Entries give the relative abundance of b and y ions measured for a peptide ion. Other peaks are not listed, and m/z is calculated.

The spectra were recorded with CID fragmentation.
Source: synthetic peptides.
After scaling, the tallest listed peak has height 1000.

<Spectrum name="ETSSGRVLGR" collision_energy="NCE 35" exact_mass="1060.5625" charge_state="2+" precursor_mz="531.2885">
<mz_array>175.119 231.098 232.140 300.701 318.130 329.211 345.224 359.180 372.727 405.162 416.243 444.233 444.293 462.183 466.767 600.394 618.284 657.415 717.353 744.448 830.437 831.480 887.458 932.527</mz_array>
<intensity_array>63 13 93 14 5 29 119 4 43 3 84 223 223 7 1000 40 37 15 19 5 36 24 100 1</intensity_array>
<ann>"y1" "b2" "y2" "y5^2" "b3" "y6^2" "y3" "b7^2" "y7^2" "b4" "y8^2" "b9^2" "y4" "b5" "y9^2" "y5" "b6" "y6" "b7" "y7" "b8" "y8" "b9" "y9"</ann>
</Spectrum>

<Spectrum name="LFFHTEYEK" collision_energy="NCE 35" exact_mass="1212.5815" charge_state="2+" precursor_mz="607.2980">
<mz_array>261.160 273.147 276.155 284.634 335.158 388.192 403.688 408.228 439.219 469.724 477.222 534.245 545.287 550.756 568.261 646.335 669.309 775.377 806.368 938.441 953.436 1067.483 1100.505</mz_array>
<intensity_array>228 1 22 1 10 1 164 39 162 6 873 9 139 535 105 62 518 118 729 65 1000 221 49</intensity_array>
<ann>"b2" "b4^2" "y2" "y4^2" "y5^2" "b6^2" "y6^2" "b3" "y3" "b7^2" "y7^2" "b8^2" "b4" "y8^2" "y4" "b5" "y5" "b6" "y6" "b7" "y7" "b8" "y8"</ann>
</Spectrum>

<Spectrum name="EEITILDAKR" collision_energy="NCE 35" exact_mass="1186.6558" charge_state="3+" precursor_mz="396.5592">
<mz_array>152.111 175.119 187.629 245.143 259.092 301.685 303.214 358.227 372.177 374.251 408.751 465.293 473.224 489.278 507.279 529.814 586.308 602.362 699.392 715.446 814.419 816.494 885.456</mz_array>
<intensity_array>1 3 28 81 7 692 3 385 40 8 1000 235 4 5 1 10 1 15 1 1 2 1 1</intensity_array>
<ann>"y2^2" "y1" "y3^2" "y4^2" "b2" "y5^2" "y2" "y6^2" "b3" "y3" "y7^2" "y8^2" "b4" "y4" "b9^2" "y9^2" "b5" "y5" "b6" "y6" "b7" "y7" "b8"</ann>
</Spectrum>

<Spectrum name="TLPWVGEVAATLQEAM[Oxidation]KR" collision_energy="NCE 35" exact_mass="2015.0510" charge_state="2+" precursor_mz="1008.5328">
<mz_array>303.214 312.192 450.249 498.271 521.286 532.282 597.340 617.335 650.329 654.361 681.856 710.367 759.901 778.388 783.404 852.941 882.472 891.472 901.467 921.477 953.509 958.009 992.519 1024.546 1063.556 1125.594 1134.594 1233.662 1238.678 1362.705 1366.737 1419.726 1495.779 1518.794 1566.816 1704.874 1713.852 1801.927 1841.947</mz_array>
<intensity_array>3 2 5 14 25 6 32 35 65 15 10 49 101 85 44 39 59 97 1000 61 73 91 221 40 153 25 245 123 28 50 3 243 17 43 6 20 12 9 34</intensity_array>
<ann>"y2" "b3" "y3" "b4" "y4" "y9^2" "b5" "y11^2" "y5" "b6" "y12^2" "y13^2" "y14^2" "y6" "b7" "y15^2" "b8" "y7" "y16^2" "b17^2" "b9" "y17^2" "y8" "b10" "y9" "b11" "y10" "y11" "b12" "y12" "b13" "y13" "b14" "y14" "b15" "y15" "b16" "y16" "b17"</ann>
</Spectrum>

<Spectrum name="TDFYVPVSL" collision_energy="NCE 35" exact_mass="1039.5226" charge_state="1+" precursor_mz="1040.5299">
<mz_array>318.202 364.150 415.255 514.324 527.214 626.282 677.387 723.335 822.403 824.455 909.435</mz_array>
<intensity_array>2 21 1000 61 52 372 29 51 203 23 236</intensity_array>
<ann>"y3" "b3" "y4" "y5" "b4" "b5" "y6" "b6" "b7" "y7" "b8"</ann>
</Spectrum>

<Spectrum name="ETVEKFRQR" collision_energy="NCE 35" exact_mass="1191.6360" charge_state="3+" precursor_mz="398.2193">
<mz_array>152.092 175.119 230.143 231.098 294.155 303.178 330.166 432.246 445.740 459.209 459.279 481.780 509.769 532.304 587.304 606.347 734.372 734.442 1018.532</mz_array>
<intensity_array>1 54 55 34 144 13 3 1000 19 24 24 817 88 132 3 2 2 2 1</intensity_array>
<ann>"y2^2" "y1" "y3^2" "b2" "b5^2" "y2" "b3" "y6^2" "b7^2" "b4" "y3" "y7^2" "b8^2" "y8^2" "b5" "y4" "b6" "y5" "b8"</ann>
</Spectrum>

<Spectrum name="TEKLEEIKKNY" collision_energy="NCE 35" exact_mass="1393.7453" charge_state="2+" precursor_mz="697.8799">
<mz_array>231.098 296.124 301.163 333.203 359.193 422.227 424.219 462.245 472.277 486.274 518.787 550.322 552.314 582.835 601.319 607.343 647.356 665.398 730.362 794.441 843.446 923.483 971.541 1036.567 1099.636 1164.662</mz_array>
<intensity_array>29 112 10 3 37 2 177 9 200 18 63 142 304 787 99 1000 93 244 103 215 189 218 184 205 182 46</intensity_array>
<ann>"b2" "y2" "b5^2" "y5^2" "b3" "b7^2" "y3" "y7^2" "b4" "b8^2" "y8^2" "b9^2" "y4" "y9^2" "b5" "b10^2" "y10^2" "y5" "b6" "y6" "b7" "y7" "b8" "y8" "b9" "y9"</ann>
</Spectrum>

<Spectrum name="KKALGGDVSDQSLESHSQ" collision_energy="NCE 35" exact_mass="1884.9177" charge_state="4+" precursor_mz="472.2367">
<mz_array>147.076 147.778 166.785 186.087 221.163 224.134 234.108 249.674 257.157 257.197 278.184 286.168 294.125 324.510 328.234 335.698 350.667 367.196 371.167 385.232 394.183 396.207 433.902 441.318 458.199 458.212 486.261 498.340 505.926 515.725 550.291 551.613 555.361 559.241 580.623 586.615 587.242 593.807 608.776 650.349 666.289 670.388 700.326 714.870 723.311 758.386 769.457 787.358 815.371 856.489 870.432 915.417 971.516 1099.574</mz_array>
<intensity_array>16 3 1 2 1 1 22 2 1 1 1 13 39 2 5 12 172 93 39 71 97 304 198 25 292 292 75 4 41 6 436 136 20 7 127 43 868 1000 3 143 2 4 165 8 1 6 14 78 2 1 1 1 2 1</intensity_array>
<ann>"y1" "b4^3" "b5^3" "y3^2" "b4^2" "b7^3" "y2" "b5^2" "b8^3" "b2" "b6^2" "b9^3" "y5^2" "b10^3" "b3" "b7^2" "y6^2" "b11^3" "y3" "b8^2" "y7^2" "b12^3" "b13^3" "b4" "y4" "y8^2" "b10^2" "b5" "b15^3" "y9^2" "b11^2" "b16^3" "b6" "y10^2" "b17^3" "y17^3" "y5" "b12^2" "y11^2" "b13^2" "y12^2" "b7" "y6" "b14^2" "y14^2" "b15^2" "b8" "y7" "y16^2" "b9" "b17^2" "y8" "b10" "b11"</ann>
</Spectrum>

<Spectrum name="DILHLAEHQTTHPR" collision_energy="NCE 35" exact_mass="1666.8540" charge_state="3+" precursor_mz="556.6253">
<mz_array>175.119 205.119 229.118 240.134 255.643 272.172 306.167 332.195 342.202 370.196 409.231 438.725 465.246 479.261 503.247 510.278 529.275 538.765 592.345 595.307 611.326 630.323 663.837 698.852 720.379 739.385 747.378 776.921 792.425 876.443 929.484 1005.486 1057.542 1076.523 1158.590 1189.607 1259.638</mz_array>
<intensity_array>51 37 199 28 38 125 30 16 61 144 157 195 214 186 145 250 526 1000 80 578 433 37 528 70 782 309 34 31 106 18 97 7 6 41 3 2 4</intensity_array>
<ann>"y1" "y3^2" "b2" "b4^2" "y4^2" "y2" "y5^2" "b6^2" "b3" "y6^2" "y3" "y7^2" "b8^2" "b4" "y8^2" "y4" "b9^2" "y9^2" "b5" "y10^2" "y5" "b11^2" "y11^2" "b12^2" "y12^2" "y6" "b13^2" "y13^2" "b7" "y7" "b8" "y8" "b9" "y9" "b10" "y10" "b11"</ann>
</Spectrum>

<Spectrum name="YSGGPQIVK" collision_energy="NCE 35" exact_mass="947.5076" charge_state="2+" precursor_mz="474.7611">
<mz_array>147.113 244.166 246.181 251.103 292.692 308.124 321.203 349.713 359.265 365.146 393.229 462.198 487.324 584.377 590.257 641.398 698.420 703.341 785.452 802.409</mz_array>
<intensity_array>48 1 77 333 6 6 1 19 28 49 8 1 2 99 15 76 1000 75 213 144</intensity_array>
<ann>"y1" "y4^2" "y2" "b2" "y5^2" "b3" "y6^2" "y7^2" "y3" "b4" "y8^2" "b5" "y4" "y5" "b6" "y6" "y7" "b7" "y8" "b8"</ann>
</Spectrum>

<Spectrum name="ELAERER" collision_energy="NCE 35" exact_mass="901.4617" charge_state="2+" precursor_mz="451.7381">
<mz_array>175.119 243.134 295.156 300.161 304.162 314.171 330.675 387.217 443.214 460.263 589.305 599.315 660.342 728.357 773.426</mz_array>
<intensity_array>193 23 18 16 114 13 59 512 1000 43 41 52 36 160 4</intensity_array>
<ann>"y1" "b2" "y4^2" "b5^2" "y2" "b3" "y5^2" "y6^2" "b4" "y3" "y4" "b5" "y5" "b6" "y6"</ann>
</Spectrum>

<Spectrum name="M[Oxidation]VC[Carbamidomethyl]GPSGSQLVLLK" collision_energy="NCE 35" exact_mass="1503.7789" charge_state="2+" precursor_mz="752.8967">
<mz_array>247.111 260.197 373.281 407.142 429.276 464.163 472.349 521.319 549.830 561.216 585.433 629.845 648.248 679.379 705.269 713.492 792.302 800.524 857.545 920.360 944.578 1033.444 1041.630 1098.652 1132.513 1245.597 1258.682 1357.751 1358.681</mz_array>
<intensity_array>83 110 492 339 2 88 139 73 31 10 79 1000 87 53 32 69 22 93 224 43 41 87 565 904 474 211 762 12 189</intensity_array>
<ann>"b2" "y2" "y3" "b3" "y8^2" "b4" "y4" "y10^2" "y11^2" "b5" "y5" "y12^2" "b6" "y13^2" "b7" "y6" "b8" "y7" "y8" "b9" "y9" "b10" "y10" "y11" "b11" "b12" "y12" "y13" "b13"</ann>
</Spectrum>

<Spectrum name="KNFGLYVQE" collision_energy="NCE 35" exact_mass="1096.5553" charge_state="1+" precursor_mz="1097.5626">
<mz_array>375.187 390.214 447.235 538.251 560.319 651.335 708.356 723.382 822.451 855.425 950.509 969.468</mz_array>
<intensity_array>14 10 14 27 173 18 83 381 1000 130 585 145</intensity_array>
<ann>"y3" "b3" "b4" "y4" "b5" "y5" "y6" "b6" "b7" "y7" "b8" "y8"</ann>
</Spectrum>